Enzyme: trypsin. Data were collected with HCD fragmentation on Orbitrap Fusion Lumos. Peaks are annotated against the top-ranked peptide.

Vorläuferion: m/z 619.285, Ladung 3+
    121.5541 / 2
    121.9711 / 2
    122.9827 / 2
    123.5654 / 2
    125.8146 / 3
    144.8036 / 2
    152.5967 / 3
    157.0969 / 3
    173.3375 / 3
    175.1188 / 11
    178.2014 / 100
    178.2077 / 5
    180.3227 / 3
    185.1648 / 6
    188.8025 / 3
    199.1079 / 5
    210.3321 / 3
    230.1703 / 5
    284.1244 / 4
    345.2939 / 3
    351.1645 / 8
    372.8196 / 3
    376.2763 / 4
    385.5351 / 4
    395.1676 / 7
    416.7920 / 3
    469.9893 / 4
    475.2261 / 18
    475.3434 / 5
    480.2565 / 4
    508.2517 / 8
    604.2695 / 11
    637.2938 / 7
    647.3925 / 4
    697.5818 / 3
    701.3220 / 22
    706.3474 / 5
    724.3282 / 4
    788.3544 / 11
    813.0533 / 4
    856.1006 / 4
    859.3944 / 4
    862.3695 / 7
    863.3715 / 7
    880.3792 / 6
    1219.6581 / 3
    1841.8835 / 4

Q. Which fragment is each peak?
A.
701.32  y7
475.23  y5
175.12  y1
604.27  y6
788.35  y8
351.16  y7++
508.25  b5
395.17  b4
637.29  b6
880.38  b9-H2O
859.39  y9
724.33  b7
480.26  a5
284.12  internal PEG

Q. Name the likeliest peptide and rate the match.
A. ADAHLESSSVASPEGAGDR (99%)

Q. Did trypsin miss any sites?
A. No site was missed.

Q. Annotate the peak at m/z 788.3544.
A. The annotation at m/z 788.3544 is y8, which stands for the last 8 residues (SPEGAGDR), charge 1+.